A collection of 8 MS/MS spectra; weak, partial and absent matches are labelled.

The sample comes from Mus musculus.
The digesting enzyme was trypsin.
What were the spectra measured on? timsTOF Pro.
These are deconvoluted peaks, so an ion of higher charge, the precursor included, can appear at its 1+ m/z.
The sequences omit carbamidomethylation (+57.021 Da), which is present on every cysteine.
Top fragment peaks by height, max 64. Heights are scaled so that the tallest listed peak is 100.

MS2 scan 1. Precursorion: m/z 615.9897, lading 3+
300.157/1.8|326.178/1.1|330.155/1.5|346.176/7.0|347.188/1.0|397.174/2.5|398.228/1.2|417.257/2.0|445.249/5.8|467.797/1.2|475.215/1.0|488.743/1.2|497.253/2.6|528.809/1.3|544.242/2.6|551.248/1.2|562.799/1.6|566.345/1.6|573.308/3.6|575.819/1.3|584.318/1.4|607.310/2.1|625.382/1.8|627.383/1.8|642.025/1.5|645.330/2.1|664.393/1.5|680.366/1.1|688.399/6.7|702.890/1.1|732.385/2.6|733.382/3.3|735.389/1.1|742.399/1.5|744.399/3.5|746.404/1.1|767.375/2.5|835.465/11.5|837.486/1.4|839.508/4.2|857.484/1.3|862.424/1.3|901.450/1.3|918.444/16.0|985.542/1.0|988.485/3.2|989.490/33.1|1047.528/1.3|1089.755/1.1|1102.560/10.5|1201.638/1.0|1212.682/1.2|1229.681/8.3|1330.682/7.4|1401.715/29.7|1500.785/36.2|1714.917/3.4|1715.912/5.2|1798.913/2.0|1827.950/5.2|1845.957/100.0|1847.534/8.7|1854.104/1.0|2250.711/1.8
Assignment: MK(+86.04)VAEVLAGEGHLYSR 0.90
Protein match: Fatty acid synthase (Fasn, P19096)
Protein positions: 1235-1250
Observed mass: 1844.947 Da
Stretches of unproven order: G11-R16
Fragment assignments: 300.16 -> internal-VAE; 417.26 -> a(3); 445.25 -> b(3); 645.33 -> b(5); 732.39 -> y(6); 744.40 -> b(6); 857.48 -> b(7); 918.44 -> y(8); 985.54 -> b(9); 989.49 -> y(9); 1102.56 -> y(10); 1201.64 -> y(11); 1330.68 -> y(12); 1401.72 -> y(13); 1500.79 -> y(14); 1714.92 -> y(15); 1715.91 -> y(15) M+1; 1845.96 -> precursor

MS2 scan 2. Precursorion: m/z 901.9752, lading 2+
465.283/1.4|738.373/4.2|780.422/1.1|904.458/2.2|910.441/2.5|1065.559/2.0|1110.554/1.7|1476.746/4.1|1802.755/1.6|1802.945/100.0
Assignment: LK(+86.04)HVESIGDPEHISR 0.40
Observed mass: 1801.936 Da
Fragment assignments: 465.28 -> b(3); 738.37 -> y(13)++; 780.42 -> b(6); 910.44 -> y(8); 1065.56 -> b(9); 1110.55 -> y(10); 1802.95 -> precursor

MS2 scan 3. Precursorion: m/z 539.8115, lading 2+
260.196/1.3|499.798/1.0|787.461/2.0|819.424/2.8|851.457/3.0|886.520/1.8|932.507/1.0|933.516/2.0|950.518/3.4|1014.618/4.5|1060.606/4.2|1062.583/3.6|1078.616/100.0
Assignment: KVTM(+15.99)K(+86.04)ELK 0.40
Observed mass: 1077.608 Da
Fragment assignments: 260.20 -> y(2); 819.42 -> b(6); 851.46 -> y(6); 886.52 -> y(7)-CH4SO; 932.51 -> b(7); 950.52 -> y(7); 1078.62 -> precursor

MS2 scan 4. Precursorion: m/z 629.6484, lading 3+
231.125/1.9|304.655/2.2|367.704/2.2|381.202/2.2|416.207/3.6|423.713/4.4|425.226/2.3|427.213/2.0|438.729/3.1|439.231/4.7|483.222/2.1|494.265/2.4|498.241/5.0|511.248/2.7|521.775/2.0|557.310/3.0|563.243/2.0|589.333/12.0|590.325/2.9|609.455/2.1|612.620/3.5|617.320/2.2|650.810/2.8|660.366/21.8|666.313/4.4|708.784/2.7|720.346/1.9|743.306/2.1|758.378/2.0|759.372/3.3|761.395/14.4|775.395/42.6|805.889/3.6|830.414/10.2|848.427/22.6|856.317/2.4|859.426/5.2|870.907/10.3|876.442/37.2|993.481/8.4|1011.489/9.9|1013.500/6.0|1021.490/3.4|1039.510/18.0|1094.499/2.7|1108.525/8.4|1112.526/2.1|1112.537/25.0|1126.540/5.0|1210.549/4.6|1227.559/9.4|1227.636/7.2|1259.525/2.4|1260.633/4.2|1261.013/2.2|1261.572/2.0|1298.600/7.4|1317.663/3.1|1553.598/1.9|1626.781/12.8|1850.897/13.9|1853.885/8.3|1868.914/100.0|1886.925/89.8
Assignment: KTGQAAGFSYTDANK(+86.04)NK 0.90
Protein match: Cytochrome c, somatic (Cycs, P62897)
Protein positions: 40-56
Observed mass: 1885.923 Da
Stretches of unproven order: K1-A6, G7-F8, N14-K15
Fragment assignments: 381.20 -> b(8)++; 416.21 -> b(9)-NH3++; 438.73 -> y(7)++; 511.25 -> y(8)-H2O++; 557.31 -> b(6); 589.33 -> y(4); 660.37 -> y(5); 758.38 -> y(6)-NH3; 761.40 -> b(8); 775.40 -> y(6); 830.41 -> b(9)-H2O; 848.43 -> b(9); 859.43 -> y(7)-NH3; 870.91 -> b(16)++; 876.44 -> y(7); 993.48 -> b(10)-H2O; 1011.49 -> b(10); 1021.49 -> y(8)-H2O; 1039.51 -> y(8); 1108.53 -> y(9)-H2O; 1112.54 -> b(11); 1126.54 -> y(9); 1210.55 -> b(12)-NH3; 1227.56 -> b(12); 1298.60 -> b(13); 1626.78 -> b(15); 1886.93 -> precursor

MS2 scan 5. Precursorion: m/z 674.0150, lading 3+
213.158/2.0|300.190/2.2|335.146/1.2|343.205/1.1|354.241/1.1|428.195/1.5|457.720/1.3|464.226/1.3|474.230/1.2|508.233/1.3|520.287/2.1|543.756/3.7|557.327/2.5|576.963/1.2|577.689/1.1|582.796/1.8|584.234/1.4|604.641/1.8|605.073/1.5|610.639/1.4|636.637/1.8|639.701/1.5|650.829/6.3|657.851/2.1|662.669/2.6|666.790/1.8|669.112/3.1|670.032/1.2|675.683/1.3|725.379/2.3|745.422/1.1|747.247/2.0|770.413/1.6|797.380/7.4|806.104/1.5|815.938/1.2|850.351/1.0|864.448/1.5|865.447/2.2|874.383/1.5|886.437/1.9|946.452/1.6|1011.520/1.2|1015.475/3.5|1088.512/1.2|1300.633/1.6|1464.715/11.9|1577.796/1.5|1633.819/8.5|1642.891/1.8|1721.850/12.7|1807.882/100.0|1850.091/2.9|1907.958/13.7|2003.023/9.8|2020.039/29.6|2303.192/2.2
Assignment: LVSSGIYK(+86.04)AAFPLHDCR 0.90
Protein match: Anoctamin-6 (Ano6, Q6P9J9)
Protein positions: 236-252
Observed mass: 2019.023 Da
Stretches of unproven order: L1-V2, G5-I6, A10-F11, P12-D15, C16-R17
Fragment assignments: 213.16 -> b(2); 300.19 -> b(3); 335.15 -> y(2); 508.23 -> y(8)++; 543.76 -> y(9)++; 557.33 -> b(6); 650.83 -> y(10)++; 797.38 -> y(6); 1015.48 -> y(8); 1300.63 -> y(10); 1633.82 -> y(13); 1807.88 -> y(15)

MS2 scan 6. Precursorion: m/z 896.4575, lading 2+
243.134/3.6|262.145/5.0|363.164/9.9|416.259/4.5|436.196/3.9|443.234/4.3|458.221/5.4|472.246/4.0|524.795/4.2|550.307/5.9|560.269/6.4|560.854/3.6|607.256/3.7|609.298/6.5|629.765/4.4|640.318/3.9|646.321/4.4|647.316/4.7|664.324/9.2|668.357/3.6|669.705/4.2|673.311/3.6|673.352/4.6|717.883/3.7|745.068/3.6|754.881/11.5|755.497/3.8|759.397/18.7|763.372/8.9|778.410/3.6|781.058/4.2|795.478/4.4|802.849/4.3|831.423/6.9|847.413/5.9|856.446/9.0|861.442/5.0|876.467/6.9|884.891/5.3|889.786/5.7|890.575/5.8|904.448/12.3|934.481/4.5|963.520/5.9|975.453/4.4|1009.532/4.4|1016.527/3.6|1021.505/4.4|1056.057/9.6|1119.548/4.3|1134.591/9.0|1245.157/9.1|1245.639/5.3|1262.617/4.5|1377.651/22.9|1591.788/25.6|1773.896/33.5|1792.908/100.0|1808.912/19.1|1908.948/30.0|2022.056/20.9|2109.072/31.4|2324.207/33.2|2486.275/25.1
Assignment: SLKDQTTDLNNSLEK(+86.04) 0.30; alternatively SLK(+86.04)DQTTDLNNSLEK 0.10
Same sequence; the site is what is uncertain.
Observed mass: 1790.900 Da
Fragment assignments under the best match: 443.23 -> y(7)-H2O++; 673.35 -> b(6); 1119.55 -> y(9); 1591.79 -> y(13)

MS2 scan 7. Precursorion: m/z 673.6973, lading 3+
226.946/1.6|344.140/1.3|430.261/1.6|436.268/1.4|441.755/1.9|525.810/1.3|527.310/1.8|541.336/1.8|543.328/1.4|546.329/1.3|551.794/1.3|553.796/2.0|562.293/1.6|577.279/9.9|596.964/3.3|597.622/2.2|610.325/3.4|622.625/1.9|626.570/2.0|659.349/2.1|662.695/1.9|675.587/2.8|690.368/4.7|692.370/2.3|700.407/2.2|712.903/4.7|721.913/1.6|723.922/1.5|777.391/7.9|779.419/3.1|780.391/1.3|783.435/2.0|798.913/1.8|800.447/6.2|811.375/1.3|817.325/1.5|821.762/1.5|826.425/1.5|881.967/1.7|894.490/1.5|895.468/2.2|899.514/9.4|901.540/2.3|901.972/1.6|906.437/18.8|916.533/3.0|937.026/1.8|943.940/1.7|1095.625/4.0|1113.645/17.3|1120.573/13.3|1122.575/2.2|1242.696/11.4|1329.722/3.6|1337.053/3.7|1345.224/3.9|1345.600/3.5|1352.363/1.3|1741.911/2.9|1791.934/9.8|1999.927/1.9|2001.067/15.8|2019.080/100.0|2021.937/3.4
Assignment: KLGELTGTVK(+86.04)ESLDEVSK 0.40
Observed mass: 2018.070 Da
Fragment assignments: 441.76 -> b(9)-NH3++; 541.34 -> b(5); 551.79 -> y(9)-H2O++; 577.28 -> y(5); 610.33 -> y(10)++; 690.37 -> y(6); 712.90 -> b(13)-H2O++; 721.91 -> b(13)++; 777.39 -> y(7); 779.42 -> b(14)++; 783.44 -> b(8)-NH3; 800.45 -> b(8); 899.51 -> b(9); 906.44 -> y(8); 1095.63 -> b(10)-H2O; 1113.65 -> b(10); 1120.57 -> y(9); 1242.70 -> b(11); 1329.72 -> b(12); 2019.08 -> precursor

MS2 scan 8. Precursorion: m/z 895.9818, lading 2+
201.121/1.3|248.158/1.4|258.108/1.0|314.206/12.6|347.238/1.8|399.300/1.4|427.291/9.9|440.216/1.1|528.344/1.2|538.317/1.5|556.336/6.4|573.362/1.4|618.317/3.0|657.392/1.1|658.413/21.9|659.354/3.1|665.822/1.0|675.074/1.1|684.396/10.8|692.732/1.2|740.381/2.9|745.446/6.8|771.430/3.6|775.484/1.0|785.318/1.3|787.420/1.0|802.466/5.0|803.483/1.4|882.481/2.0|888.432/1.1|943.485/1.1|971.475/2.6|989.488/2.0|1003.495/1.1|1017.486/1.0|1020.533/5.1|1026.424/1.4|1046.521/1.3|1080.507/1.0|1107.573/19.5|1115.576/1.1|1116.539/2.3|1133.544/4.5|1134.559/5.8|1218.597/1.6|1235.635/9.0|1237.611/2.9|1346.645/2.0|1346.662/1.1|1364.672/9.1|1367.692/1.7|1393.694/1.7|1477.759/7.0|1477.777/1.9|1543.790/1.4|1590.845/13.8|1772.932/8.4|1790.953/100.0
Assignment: TVILETLVQK(+86.04)EM(+15.99)ER 0.35
Observed mass: 1789.949 Da
Fragment assignments: 201.12 -> b(2); 314.21 -> b(3); 399.30 -> a(4); 427.29 -> b(4); 538.32 -> b(5)-H2O; 556.34 -> b(5); 618.32 -> y(9)++; 657.39 -> b(6); 787.42 -> y(12)-NH3++; 1003.50 -> y(7)-H2O; 1218.60 -> y(9)-NH3; 1235.64 -> y(9); 1346.66 -> y(10)-H2O; 1364.67 -> y(10); 1477.76 -> y(11); 1590.85 -> y(12); 1790.95 -> precursor